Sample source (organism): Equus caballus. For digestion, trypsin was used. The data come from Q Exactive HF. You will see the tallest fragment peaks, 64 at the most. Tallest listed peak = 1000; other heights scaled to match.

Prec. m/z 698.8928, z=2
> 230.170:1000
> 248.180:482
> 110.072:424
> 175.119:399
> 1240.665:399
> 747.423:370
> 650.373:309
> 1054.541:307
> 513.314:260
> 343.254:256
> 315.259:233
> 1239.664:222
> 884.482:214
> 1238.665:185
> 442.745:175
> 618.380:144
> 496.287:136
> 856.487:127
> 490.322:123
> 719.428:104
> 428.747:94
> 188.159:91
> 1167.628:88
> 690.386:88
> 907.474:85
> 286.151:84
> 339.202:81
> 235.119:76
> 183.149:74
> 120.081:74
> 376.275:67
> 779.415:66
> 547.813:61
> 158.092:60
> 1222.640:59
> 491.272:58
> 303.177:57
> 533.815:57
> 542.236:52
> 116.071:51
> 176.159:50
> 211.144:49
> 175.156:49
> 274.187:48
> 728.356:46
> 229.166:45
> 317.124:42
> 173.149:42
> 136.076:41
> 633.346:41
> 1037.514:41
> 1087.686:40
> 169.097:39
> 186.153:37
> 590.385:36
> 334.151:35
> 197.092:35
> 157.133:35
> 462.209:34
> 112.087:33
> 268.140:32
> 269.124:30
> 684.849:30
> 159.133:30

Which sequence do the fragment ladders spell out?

Neutral precursor mass: 1395.771 Da, from m/z 698.8928 at charge 2+.

The y ladder begins at 19.018 (water plus a proton) and is read from the C-terminus:
y1 175.119: +156.101 = R
y2 303.177: +128.058 = Q
y4 513.314: +210.137 = perhaps L/I + P (order unknown)
y5 650.373: +137.059 = H
y6 779.415: +129.042 = E
y7 907.474: +128.059 = Q
y8 1054.541: +147.067 = F
End of the y ladder to MH+: 342.24 = L/I with the terminal +229.16

b ions in order from the N-terminus, measured from a proton (1.007):
b1 343.254: +342.247 = L/I with the terminal +229.16
b2 490.322: +147.068 = F
b3 618.380: +128.058 = Q
b4 747.423: +129.043 = E
b5 884.482: +137.059 = H

So far the sequence reads (tmt)-LFQEH[210.137]QR, with masses in place of the unread parts. Leu and Ile weigh the same, so both are written L.

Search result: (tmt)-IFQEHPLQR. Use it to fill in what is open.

PL weighs 210.137, for the gap of 210.137.
Peptide mass: 1395.783 Da (calculated).

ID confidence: near certain
Ions assigned:
230.17: intact tag
110.07: H immonium
175.12: y1
747.42: b4
650.37: y5
1054.54: y8
513.31: y4
343.25: b1
315.26: a1
884.48: b5
442.75: b5(2+)
618.38: b3
496.29: y4-NH3
856.49: a5
490.32: b2
719.43: a4
690.39: p-NH3(2+)
907.47: y7
286.15: y2-NH3
339.20: internal-PLQ
235.12: internal-HP
183.15: internal-PL-CO
120.08: F immonium
779.42: y6
547.81: b7(2+)
158.09: y1-NH3
491.27: b6(2+)
303.18: y2
542.24: internal-FQEH
211.14: internal-PL
633.35: y5-NH3
1037.51: y8-NH3
590.39: a3
112.09: R-NH3 immonium